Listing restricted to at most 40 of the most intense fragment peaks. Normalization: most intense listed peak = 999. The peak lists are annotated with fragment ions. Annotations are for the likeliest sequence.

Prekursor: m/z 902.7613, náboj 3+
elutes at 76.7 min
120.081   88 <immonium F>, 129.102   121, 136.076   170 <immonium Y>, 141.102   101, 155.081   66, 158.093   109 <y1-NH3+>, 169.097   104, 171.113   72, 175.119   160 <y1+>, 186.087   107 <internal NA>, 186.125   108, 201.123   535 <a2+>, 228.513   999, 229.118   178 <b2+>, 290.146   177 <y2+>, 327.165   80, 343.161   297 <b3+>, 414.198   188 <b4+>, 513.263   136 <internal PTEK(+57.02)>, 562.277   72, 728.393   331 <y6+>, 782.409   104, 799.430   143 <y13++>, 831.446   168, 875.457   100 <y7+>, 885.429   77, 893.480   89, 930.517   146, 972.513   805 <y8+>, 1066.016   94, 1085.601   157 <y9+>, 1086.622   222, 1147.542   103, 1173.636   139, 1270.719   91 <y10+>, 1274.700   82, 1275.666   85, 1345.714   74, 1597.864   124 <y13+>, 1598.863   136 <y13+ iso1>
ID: DINAYNC(+57.02)EEPTEK(+57.02)LPFPIIDDR
Reliability: 85%
PTMs: carbamidomethylation on C7 and carbamidomethylation on K13 | Monoisotopic mass: 2705.2643 Da | Precursor mass error: -0.8 ppm | Intensity explained: 56% | Protein match: Peroxiredoxin-6 (PRDX6, P30041) | Position in protein: 85-106 | Organism: Homo sapiens

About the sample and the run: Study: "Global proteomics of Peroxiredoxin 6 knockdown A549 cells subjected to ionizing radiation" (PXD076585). The sample is from Homo sapiens. Recorded for this sample: strain: A549; material: cells. For digestion, trypsin was used. MS/MS on Orbitrap Exploris 480, fragmentation by HCD.